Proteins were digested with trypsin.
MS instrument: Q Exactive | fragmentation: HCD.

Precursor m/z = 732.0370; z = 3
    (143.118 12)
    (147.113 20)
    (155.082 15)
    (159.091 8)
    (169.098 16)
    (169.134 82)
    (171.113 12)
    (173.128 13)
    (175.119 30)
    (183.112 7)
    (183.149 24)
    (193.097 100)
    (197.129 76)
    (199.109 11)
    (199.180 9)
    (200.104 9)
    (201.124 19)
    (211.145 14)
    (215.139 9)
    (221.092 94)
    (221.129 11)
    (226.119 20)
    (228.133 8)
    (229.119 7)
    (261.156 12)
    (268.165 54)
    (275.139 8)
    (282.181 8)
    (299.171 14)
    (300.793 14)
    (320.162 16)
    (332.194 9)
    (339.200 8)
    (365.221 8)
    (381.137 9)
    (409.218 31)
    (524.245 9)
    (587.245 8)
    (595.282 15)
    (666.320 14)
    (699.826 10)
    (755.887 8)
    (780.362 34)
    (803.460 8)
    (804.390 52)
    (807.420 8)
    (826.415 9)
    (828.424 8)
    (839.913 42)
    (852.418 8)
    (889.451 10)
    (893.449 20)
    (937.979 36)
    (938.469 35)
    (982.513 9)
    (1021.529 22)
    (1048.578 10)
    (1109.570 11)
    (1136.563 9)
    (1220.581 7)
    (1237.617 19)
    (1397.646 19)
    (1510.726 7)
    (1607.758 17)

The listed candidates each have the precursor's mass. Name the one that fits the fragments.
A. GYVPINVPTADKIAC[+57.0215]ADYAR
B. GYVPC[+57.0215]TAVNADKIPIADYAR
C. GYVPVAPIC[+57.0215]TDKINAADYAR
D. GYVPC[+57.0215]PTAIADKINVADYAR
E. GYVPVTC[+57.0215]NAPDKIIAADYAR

Answer: C

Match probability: 0.99
Fragment annotation: 143.12 [int. VA-CO]; 169.10 [int. AP]; 169.13 [int. VP-CO]; 171.11 [int. VA]; 175.12 [y1]; 183.15 [int. PI-CO]; 193.10 [a2]; 197.13 [int. VP]; 211.15 [int. PI]; 221.09 [b2]; 228.13 [int. IN]; 268.17 [int. PVA]; 282.18 [int. API]; 299.17 [int. INA]; 320.16 [b3]; 409.22 [y3]; 524.25 [y4]; 587.25 [int. PIC[+57.0215]TD]; 595.28 [y5]; 666.32 [y6]; 755.89 [b14-H2O++]; 780.36 [y7]; 804.39 [y14++]; 839.91 [y15++]; 889.45 [y16++]; 893.45 [y8]; 937.98 [y17++]; 1021.53 [y9]; 1136.56 [y10]; 1220.58 [y11-NH3]; 1237.62 [y11]; 1397.65 [y12]; 1510.73 [y13]